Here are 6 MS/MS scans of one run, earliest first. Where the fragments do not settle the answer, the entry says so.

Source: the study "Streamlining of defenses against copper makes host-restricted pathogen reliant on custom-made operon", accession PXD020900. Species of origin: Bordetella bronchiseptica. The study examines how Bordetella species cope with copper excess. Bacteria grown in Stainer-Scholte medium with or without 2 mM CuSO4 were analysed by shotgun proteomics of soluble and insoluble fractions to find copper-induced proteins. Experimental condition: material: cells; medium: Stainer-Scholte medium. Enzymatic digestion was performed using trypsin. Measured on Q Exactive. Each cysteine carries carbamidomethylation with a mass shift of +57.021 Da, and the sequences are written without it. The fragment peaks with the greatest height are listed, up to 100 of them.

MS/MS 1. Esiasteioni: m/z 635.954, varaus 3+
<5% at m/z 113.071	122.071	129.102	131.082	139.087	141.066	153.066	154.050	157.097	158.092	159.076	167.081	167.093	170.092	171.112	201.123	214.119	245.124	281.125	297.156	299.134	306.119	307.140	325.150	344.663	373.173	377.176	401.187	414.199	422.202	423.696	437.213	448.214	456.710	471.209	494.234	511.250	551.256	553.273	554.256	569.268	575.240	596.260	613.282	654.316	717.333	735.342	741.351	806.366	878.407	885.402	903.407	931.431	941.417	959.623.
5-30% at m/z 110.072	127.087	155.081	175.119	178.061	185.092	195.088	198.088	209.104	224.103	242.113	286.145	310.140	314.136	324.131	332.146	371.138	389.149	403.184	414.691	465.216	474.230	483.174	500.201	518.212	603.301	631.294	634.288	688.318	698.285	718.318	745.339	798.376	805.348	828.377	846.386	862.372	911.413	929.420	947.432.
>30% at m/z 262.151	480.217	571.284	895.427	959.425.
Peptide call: GHHADIGGTTPGSM[Oxidation]PPDSR [99%]
Modifications: oxidation on M14 | Protein match: Hydantoinase B/oxoprolinase (L490_2794, A0ABR4RJK1) | Residues whose order the peaks leave open: G1-H2
Fragment ions:
y1 175.12
y2 262.15
y3 377.18
y4 474.23
y5 571.28
y5++ 286.15
y6 718.32
y7 805.35
y8 862.37
y9 959.43
y9++ 480.22
b2 195.09
b3 332.15
b4 403.18
b5 518.21
b6 631.29
b7 688.32
b7++ 344.66
b8 745.34
b8++ 373.17
b9 846.39
b9++ 423.70
b10 947.43
b12++ 551.26
y1-NH3 158.09
y2-NH3 245.12
y5-H2O 553.27
y5-NH3 554.26
y7-CH4SO 741.35
y8-CH4SO 798.38
y9-CH4SO 895.43
y9-H2O 941.42
y9-CH4SO++ 448.21
y9-H2O++ 471.21
b3-H2O 314.14
b5-H2O 500.20
b6-H2O 613.28
b9-H2O 828.38
b9-H2O++ 414.69
b10-H2O 929.42
b10-H2O++ 465.22
a2 167.09
a6 603.30
int PG-CO 127.09
int GT-CO 131.08
int GT-H2O 141.07
int PG 155.08
int GT 159.08
int IG 171.11
int HA 209.10
int PGS-H2O 224.10
int PGS 242.11
int PPD 310.14
int HAD 324.13
int PGSM[Oxidation] 389.15
int HADI 437.21
immonium H 110.07

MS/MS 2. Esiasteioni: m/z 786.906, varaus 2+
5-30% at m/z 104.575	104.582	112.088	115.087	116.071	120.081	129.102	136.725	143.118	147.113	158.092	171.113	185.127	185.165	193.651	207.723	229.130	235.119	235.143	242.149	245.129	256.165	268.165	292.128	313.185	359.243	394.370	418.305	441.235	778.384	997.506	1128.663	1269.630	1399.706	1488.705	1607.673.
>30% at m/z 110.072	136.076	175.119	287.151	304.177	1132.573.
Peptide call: FRHPLAAAAQGYDR [60%]
Fragment ions:
y1 175.12
y11 1132.57
y12 1269.63
b2 304.18
b3 441.24
y1-NH3 158.09
b2-NH3 287.15
p-NH3++ 778.38
int LA 185.13
int HP 235.12
int LAA 256.17
immonium H 110.07
immonium R-NH3 112.09
immonium F 120.08
immonium Y 136.08

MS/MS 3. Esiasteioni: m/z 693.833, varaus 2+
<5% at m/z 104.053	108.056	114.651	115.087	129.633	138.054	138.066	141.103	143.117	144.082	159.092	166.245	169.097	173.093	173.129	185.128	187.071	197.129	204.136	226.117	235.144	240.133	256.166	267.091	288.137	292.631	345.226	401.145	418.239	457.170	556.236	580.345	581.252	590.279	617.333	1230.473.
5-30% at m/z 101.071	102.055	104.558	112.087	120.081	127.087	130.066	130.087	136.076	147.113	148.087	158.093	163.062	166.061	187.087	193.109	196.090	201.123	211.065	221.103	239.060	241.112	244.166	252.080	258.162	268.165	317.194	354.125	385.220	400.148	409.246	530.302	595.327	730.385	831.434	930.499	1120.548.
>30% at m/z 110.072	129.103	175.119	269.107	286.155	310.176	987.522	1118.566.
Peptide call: MHMGVTAENVAAR [99%]
Modifications: none | Protein match: Acetyl-CoA C-acyltransferase (L490_3211, A0ABR4R9I9) | Residues whose order the peaks leave open: M1-H2, A7-E8, N9-V10
Fragment ions:
y1 175.12
y3 317.19
y5 530.30
y7 730.39
y8 831.43
y9 930.50
y10 987.52
y11 1118.57
b2 269.11
b3 400.15
b4 457.17
b5 556.24
y1-NH3 158.09
a2 241.11
int TA 173.09
int VT-CO 173.13
int VT 201.12
int MGV 288.14
immonium E 102.06
immonium M 104.05
immonium H 110.07
immonium R-NH3 112.09

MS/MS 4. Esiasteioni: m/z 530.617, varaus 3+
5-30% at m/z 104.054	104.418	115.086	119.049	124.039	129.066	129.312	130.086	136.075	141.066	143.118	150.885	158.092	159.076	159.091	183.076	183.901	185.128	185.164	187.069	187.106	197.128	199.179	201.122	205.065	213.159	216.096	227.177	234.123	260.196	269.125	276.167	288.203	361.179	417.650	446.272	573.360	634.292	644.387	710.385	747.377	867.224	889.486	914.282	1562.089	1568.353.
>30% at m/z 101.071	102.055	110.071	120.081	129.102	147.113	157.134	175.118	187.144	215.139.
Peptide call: TLASQAEGSTADVVLK [90%]
Modifications: none | Protein match: NMT1/THI5-like protein (L490_2849, A0ABR4RBE6) | Residues whose order the peaks leave open: T1-L2, A3-A11, D12-V14
Fragment ions:
y1 147.11
y2 260.20
y5 573.36
b2 215.14
y1-H2O 129.10
y1-NH3 130.09
b2-H2O 197.13
a2 187.14
immonium Q 101.07
immonium E 102.06

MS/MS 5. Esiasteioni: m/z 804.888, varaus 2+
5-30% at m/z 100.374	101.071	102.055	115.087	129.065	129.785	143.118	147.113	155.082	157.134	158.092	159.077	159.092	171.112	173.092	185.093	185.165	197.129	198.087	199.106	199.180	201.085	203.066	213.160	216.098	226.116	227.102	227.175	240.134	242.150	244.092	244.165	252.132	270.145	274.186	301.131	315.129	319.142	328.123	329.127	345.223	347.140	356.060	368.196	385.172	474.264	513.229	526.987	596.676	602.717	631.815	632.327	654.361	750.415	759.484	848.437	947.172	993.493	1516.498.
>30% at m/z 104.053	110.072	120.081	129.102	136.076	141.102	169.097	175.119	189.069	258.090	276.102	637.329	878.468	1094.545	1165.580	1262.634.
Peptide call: MGSAPATDQLYEAVR [99%]
Modifications: none | Protein match: AMP-binding enzyme (L490_0926, A0ABR4RGJ8) | Residues whose order the peaks leave open: M1-G2
Fragment ions:
y1 175.12
y2 274.19
y3 345.22
y4 474.26
y5 637.33
y6 750.42
y7 878.47
y8 993.49
y9 1094.55
y10 1165.58
y11 1262.63
y11++ 631.82
b2 189.07
b3 276.10
b4 347.14
y1-NH3 158.09
b3-H2O 258.09
b4-H2O 329.13
a4 319.14
int AP-CO 141.10
int AV-CO 143.12
int AT-H2O 155.08
int SA 159.08
int AP 169.10
int AV 171.11
int AT 173.09
int GSA-H2O 198.09
int EA 201.09
int GSA 216.10
int APA 240.13
int QL 242.15
int DQ 244.09
int PAT-H2O 252.13
int PAT 270.15
int PATD 385.17
int PATDQ 513.23
immonium Q 101.07
immonium E 102.06
immonium M 104.05
immonium Y 136.08

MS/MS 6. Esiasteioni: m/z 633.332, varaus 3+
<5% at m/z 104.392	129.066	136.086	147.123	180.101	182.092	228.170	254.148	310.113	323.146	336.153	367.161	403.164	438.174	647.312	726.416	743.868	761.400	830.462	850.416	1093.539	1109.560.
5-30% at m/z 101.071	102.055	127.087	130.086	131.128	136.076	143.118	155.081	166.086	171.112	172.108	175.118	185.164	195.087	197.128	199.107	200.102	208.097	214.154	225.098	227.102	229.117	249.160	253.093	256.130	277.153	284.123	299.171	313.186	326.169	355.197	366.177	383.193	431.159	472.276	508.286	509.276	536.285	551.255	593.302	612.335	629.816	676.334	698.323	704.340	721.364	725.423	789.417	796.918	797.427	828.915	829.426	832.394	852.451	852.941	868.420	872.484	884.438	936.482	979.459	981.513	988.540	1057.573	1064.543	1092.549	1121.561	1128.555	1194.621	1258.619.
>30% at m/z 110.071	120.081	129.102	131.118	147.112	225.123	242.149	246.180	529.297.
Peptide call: IQAVLDHGQFIM[Oxidation]GPEVK [99%]
Modifications: oxidation on M12 | Protein match: DegT/DnrJ/EryC1/StrS aminotransferase family protein (L490_5011, A0ABR4RGA7) | Residues whose order the peaks leave open: I1-Q2, L5-D6, P14-E15
Fragment ions:
y1 147.11
y2 246.18
y4 472.28
y5 529.30
y6 676.33
y7 789.42
y8 936.48
y9 1064.54
y10 1121.56
y11 1258.62
y11++ 629.82
y13++ 743.87
y15++ 828.92
b2 242.15
b3 313.19
b10 1109.56
y1-H2O 129.10
y1-NH3 130.09
y2-H2O 228.17
y6-CH4SO 612.34
y8-CH4SO 872.48
y11-CH4SO 1194.62
y15-CH4SO++ 796.92
y16-NH3++ 884.44
b2-NH3 225.12
b10-NH3 1092.55
a2 214.15
int GPE 284.12
int QAV 299.17
int DHG 310.11
int HGQ 323.15
int PEV 326.17
int LDH 366.18
int GPEV 383.19
int M[Oxidation]GPE 431.16
int DHGQ 438.17
immonium Q 101.07
immonium E 102.06
immonium H 110.07
immonium F 120.08
y15-CH4SO++ 13C 797.43